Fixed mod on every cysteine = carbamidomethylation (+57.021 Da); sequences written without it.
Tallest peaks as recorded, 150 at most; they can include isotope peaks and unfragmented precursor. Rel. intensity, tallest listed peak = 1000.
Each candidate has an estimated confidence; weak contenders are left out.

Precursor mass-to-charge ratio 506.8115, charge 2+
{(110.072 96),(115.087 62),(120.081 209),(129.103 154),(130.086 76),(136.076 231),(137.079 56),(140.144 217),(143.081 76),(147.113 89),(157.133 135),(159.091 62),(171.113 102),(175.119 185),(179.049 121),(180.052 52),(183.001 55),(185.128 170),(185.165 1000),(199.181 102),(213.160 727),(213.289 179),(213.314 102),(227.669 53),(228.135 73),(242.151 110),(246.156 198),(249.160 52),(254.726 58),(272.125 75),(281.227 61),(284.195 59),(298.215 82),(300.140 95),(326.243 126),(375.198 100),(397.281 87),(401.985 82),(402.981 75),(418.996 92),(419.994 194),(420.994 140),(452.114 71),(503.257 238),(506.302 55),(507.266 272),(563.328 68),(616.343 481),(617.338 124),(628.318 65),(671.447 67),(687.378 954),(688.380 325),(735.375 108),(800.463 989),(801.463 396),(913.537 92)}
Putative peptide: VLLKTADPR (moderate, 75%)
Observed mass: 1011.608 Da
Peak assignments: 175.119 y1 | 687.378 y6 | 800.463 y7 | 913.537 y8 | 213.160 b2 | 326.243 b3 | 185.165 a2 | 688.380 y6 M+1 | 801.463 y7 M+1

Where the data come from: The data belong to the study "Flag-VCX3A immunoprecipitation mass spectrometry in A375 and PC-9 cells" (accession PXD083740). The biological source of the sample is Homo sapiens. Sample details: material: nuclear extract; genotype: doxycycline-inducible 3xFlag-VCX3A; extract: anti-Flag immunoprecipitate. For digestion, trypsin was used. Fragmentation: HCD; instrument: Q Exactive HF.